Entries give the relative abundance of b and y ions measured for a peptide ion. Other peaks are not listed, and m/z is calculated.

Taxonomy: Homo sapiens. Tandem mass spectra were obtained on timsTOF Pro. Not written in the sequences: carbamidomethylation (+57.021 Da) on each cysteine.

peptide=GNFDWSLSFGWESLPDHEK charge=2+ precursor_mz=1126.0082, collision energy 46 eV
276.155 75 y2
413.214 39 y3
620.246 51 b5
625.294 70 y5
707.278 80 b6
738.378 58 y6
825.410 89 y7
907.394 79 b8
954.453 100 y8
1111.484 88 b10

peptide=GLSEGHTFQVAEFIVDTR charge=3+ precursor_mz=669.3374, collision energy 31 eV
490.262 66 y4
603.346 94 y5
628.799 92 b12^2
750.414 86 y6
879.457 30 y7
918.450 57 y16^2
950.494 70 y8
957.442 100 b9
1056.511 54 b10
1516.743 25 b14

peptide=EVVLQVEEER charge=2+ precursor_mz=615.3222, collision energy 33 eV
304.162 62 y2
328.187 62 b3
441.271 57 b4
562.247 100 y4
661.315 86 y5
789.374 76 y6
902.458 55 y7
1001.526 36 y8

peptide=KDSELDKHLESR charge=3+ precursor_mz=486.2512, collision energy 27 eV
244.129 58 b2
262.151 68 y2
391.194 79 y3
499.275 58 y8^2
504.278 100 y4
607.312 52 y10^2
641.337 74 y5
688.315 43 b6
769.432 74 y6
884.458 29 y7
997.543 37 y8

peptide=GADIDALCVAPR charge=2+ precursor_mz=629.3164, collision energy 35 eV
244.093 89 b3
442.277 44 y4
472.204 67 b5
543.241 35 b6
602.308 52 y5
715.392 79 y6
786.429 58 y7
901.456 100 y8
1014.540 80 y9

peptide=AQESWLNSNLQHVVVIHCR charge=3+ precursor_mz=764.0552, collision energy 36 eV
329.146 37 b3
335.150 35 y2
416.178 32 b4
472.209 31 y3
574.311 38 y9^2
585.293 22 y4
602.257 42 b5
630.853 42 y10^2
684.361 43 y5
687.875 34 y11^2
715.341 27 b6
731.391 29 y12^2
783.429 25 y6
788.412 36 y13^2
829.384 18 b7
844.954 59 y14^2
882.498 30 y7
937.994 35 y15^2
981.510 100 y16^2
1019.557 20 y8
1046.031 36 y17^2
1461.774 23 y12